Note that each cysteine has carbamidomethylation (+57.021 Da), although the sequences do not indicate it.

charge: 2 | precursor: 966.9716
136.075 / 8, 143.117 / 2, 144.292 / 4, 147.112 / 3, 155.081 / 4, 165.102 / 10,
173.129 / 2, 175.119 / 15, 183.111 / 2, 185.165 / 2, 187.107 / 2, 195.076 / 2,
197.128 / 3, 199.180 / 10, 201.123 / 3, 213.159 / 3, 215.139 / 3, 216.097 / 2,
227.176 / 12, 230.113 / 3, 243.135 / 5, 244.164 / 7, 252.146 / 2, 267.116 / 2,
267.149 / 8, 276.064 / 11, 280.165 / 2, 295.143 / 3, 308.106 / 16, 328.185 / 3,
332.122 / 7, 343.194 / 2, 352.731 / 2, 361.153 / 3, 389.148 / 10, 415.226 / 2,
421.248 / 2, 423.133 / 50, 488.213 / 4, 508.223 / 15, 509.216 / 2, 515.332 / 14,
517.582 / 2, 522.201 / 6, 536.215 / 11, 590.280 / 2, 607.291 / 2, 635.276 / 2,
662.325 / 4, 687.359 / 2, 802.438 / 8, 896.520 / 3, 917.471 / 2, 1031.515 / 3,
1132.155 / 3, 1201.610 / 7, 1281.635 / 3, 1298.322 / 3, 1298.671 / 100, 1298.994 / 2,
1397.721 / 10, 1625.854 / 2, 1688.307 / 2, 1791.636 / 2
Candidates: {"FCDIVPGLNDTADNLLR": "90%"}
Modifications: only the fixed ones
Chemical formula: C83H133N23O28S
Error: -6.4 ppm
Species: Taeniopygia guttata
Neutral mass: 1931.929 Da
Residues whose order the peaks leave open: F1-C2, G7-L8, T11-D13, N14-L16
Fragment ions: 155.081 is int PG | 175.119 is y1 | 185.165 is int IV-CO | 197.128 is int VP | 199.180 is int LL-CO | 213.159 is int IV | 227.176 is int LL | 276.064 is int CD | 308.106 is b2 | 328.185 is int DIV | 389.148 is int CDI | 423.133 is b3 | 508.223 is a4 | 515.332 is y4 | 536.215 is b4 | 607.291 is a5 | 635.276 is b5 | 802.438 is y7 | 917.471 is y8 | 1031.515 is y9 | 1201.610 is y11 | 1281.635 is y12-NH3 | 1298.671 is y12 | 1397.721 is y13 | 1625.854 is y15

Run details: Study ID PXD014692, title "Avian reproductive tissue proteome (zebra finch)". This one is from Taeniopygia guttata. Conditions of this sample: run type: fraction series; extract: RIPA buffer protein extract, SDS-PAGE in-gel tryptic digest. Peptides were generated by digestion with trypsin. The peptide ions were fragmented by HCD; the mass spectrometer was Q Exactive.